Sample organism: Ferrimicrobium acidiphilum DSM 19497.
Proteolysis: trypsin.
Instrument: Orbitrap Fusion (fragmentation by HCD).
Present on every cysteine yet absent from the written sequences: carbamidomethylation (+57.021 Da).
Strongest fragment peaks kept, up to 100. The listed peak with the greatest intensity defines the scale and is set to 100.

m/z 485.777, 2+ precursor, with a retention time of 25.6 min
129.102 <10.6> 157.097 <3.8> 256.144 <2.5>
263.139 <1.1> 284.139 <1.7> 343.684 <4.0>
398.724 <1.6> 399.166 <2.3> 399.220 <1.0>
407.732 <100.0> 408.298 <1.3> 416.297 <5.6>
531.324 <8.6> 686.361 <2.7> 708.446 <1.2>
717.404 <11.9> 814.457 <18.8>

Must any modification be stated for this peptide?
No, there is none to report.

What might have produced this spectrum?
GVPWDLRK (99%)

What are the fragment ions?
129.102 a2 | 157.097 b2 | 256.144 int. PW-CO | 284.139 int. PW | 398.724 y6-H2O 2+ | 399.166 int. PWD | 399.220 y6-NH3 2+ | 407.732 y6 2+ | 416.297 y3 | 531.324 y4 | 717.404 y5 | 814.457 y6

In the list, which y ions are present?
y3, y4, y5 and y6.

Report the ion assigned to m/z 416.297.
Peak m/z 416.297 -> y3: the last 3 residues (LRK), charge 1+.

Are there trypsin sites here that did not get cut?
After R7; 1 in total.